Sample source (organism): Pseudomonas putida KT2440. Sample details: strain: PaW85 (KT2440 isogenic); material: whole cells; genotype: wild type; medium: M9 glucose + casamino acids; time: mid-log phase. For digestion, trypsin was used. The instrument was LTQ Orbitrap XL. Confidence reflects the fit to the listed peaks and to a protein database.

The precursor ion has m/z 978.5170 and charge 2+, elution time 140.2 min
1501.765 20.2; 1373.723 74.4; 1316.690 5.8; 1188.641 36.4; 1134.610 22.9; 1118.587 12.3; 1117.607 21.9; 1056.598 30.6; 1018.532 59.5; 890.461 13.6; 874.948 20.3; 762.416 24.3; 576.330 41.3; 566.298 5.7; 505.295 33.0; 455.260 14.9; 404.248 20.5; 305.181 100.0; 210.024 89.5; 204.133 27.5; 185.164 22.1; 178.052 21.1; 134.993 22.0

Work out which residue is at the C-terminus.
Lysine, symbol K.

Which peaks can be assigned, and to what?
y2 +GK: 204.133
y3 +T: 305.181
y4 +V: 404.248
y5 +T: 505.295
y6 +A: 576.330
y7 +W: 762.416
y8 +Q: 890.461
y9 +Q: 1018.532
y10 +V: 1117.607
y11 +A: 1188.641
y12 +Q: 1316.690
y13 +G: 1373.723
y14 +Q: 1501.765
b5: 455.260
b6-NH3: 566.298
a2: 185.164

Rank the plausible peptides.
  VIGNAQGQAVQQWATVTGK: almost certain

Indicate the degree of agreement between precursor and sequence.
The error is -1.5 ppm relative to the theoretical m/z of 978.5185.

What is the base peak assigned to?
For m/z 305.181, the assignment is y3: the last 3 residues (TGK), charge 1+.

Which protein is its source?
Carboxypeptidase regulatory-like domain-containing protein (PP_3153, Q88I48), residues 119 to 137.

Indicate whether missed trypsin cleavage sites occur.
Zero missed sites.